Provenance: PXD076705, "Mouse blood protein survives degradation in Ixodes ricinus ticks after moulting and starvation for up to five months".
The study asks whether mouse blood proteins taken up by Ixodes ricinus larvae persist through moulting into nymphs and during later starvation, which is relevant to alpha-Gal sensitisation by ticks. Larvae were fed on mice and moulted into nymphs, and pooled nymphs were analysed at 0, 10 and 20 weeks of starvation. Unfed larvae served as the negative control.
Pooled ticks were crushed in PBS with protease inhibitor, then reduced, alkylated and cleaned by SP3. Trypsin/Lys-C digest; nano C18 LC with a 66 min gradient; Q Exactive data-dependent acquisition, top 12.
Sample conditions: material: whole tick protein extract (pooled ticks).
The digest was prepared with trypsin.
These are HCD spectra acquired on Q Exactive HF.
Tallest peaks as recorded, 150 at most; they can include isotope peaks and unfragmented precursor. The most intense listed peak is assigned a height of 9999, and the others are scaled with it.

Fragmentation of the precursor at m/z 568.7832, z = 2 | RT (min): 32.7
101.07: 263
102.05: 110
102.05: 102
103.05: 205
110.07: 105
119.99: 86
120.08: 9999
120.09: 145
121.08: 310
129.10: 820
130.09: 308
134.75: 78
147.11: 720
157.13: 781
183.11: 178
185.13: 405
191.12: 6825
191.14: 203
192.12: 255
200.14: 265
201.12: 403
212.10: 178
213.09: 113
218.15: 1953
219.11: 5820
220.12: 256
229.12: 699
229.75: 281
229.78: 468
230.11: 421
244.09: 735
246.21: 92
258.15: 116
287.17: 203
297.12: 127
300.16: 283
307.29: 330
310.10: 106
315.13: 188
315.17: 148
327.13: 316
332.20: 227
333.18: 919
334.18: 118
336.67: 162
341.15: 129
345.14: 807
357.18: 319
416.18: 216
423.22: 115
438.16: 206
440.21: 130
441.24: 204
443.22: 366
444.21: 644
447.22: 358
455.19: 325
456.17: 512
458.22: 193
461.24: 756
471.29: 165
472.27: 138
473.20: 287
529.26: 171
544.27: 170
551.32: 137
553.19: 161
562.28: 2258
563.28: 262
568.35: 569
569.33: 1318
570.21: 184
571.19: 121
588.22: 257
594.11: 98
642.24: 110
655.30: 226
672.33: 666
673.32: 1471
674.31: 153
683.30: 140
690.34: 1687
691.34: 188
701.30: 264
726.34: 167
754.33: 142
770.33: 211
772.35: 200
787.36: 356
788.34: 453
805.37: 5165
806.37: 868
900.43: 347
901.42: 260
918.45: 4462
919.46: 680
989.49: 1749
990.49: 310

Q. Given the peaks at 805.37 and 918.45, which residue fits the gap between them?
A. The match is leucine or isoleucine (L/I): gap 113.08, residue mass 113.08.

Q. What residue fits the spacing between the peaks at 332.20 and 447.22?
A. A difference of 115.02 is observed; it matches aspartate (D), residue mass 115.03.

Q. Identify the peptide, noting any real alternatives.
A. FALDQTQDAK (almost certain, 99%)

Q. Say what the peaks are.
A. imm(Q) (101.07), imm(F) (120.08), imm(F) iso1 (121.08), y1-H2O+ (129.10), y1-NH3+ (130.09), y1+ (147.11), int AL-CO (157.13), int AL (185.13), a2+ (191.12), a2+ iso1 (192.12), y2-H2O+ (200.14), y2-NH3+ (201.12), int QT-H2O (212.10), y2+ (218.15), b2+ (219.11), b2+ iso1 (220.12), int LD (229.12), int QT (230.11), int DQ (244.09), int ALD (300.16), int QDA (315.13), y3-H2O+ (315.17), int DQT-H2O (327.13), b3+ (332.20), y3+ (333.18), y3+ iso1 (334.18), y6-H2O++ (336.67), int DQT (345.14), int LDQ (357.18), int TQDA (416.18), y4-H2O+ (443.22), y4-NH3+ (444.21), b4+ (447.22), int LDQT (458.22), y4+ (461.24), int DQTQ (473.20), y5-H2O+ (544.27), y5+ (562.28), y5+ iso1 (563.28), y6-H2O+ (672.33), y6-NH3+ (673.32), y6+ (690.34), y6+ iso1 (691.34), b7-NH3+ (787.36), y7-NH3+ (788.34), y7+ (805.37), y7+ iso1 (806.37), y8+ (918.45), y8+ iso1 (919.46), y9+ (989.49), y9+ iso1 (990.49)

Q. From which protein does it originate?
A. Putative vitellogenin (A0A6B0VFW3), residues 857 to 866; it is shared, with other genes numbering 4.

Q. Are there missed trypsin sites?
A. No site was missed.

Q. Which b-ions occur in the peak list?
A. b2, b3 and b4.